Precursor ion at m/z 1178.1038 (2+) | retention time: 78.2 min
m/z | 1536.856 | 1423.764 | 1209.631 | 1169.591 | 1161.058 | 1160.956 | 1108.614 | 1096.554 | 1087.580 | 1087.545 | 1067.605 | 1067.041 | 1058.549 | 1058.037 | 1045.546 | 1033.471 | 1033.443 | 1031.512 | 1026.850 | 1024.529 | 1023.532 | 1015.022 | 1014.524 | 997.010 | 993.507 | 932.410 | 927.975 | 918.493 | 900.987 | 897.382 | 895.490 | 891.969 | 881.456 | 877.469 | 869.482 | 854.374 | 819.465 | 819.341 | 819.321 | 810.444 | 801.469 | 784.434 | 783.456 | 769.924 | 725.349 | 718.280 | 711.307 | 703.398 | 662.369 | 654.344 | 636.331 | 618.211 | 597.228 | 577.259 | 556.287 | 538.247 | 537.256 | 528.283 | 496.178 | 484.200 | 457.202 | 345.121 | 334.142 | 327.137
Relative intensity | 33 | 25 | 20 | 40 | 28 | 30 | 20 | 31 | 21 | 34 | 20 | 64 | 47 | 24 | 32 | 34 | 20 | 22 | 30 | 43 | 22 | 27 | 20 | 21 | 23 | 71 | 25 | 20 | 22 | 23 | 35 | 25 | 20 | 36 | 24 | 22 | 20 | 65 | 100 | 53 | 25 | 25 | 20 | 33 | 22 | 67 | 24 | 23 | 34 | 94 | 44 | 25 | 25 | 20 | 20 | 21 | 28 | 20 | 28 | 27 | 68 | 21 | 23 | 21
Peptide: ESGPALVKPTQTLTLTC[Carbamidomethyl]TFSGF (0.90)
Modifications: carbamidomethylation on C17
Monoisotopic mass: 2354.1828 Da
Precursor mass error: +4.3 ppm
Share of listed intensity explained: 44%
Cleavages seen: 10 of 21
Precursor neutral mass: 2354.193 Da
Order not fixed by the main ion series: E1-V7, K8-Q11, C17-T18, G21-F22
Interpreted peaks:
457.202	y4
636.331	b7-18
654.344	b7
703.398	b14-18^2
718.280	y6
810.444	b16-18^2
819.341	y7
819.465	b16^2
891.969	y16-18^2
932.410	y8
1014.524	b19-18^2
1015.022	b19-17^2
1023.532	b19^2
1033.471	y9
1058.037	b20-18^2
1058.549	b20-17^2
1067.041	b20^2
1108.614	b11
1169.591	precursor-17^2
1209.631	b12
1423.764	b14
1536.856	b15

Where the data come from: Origin (species): Homo sapiens. Sample conditions: material: esophagogastric junction tissue. Proteolytic enzyme: trypsin. Data acquired on autoflex.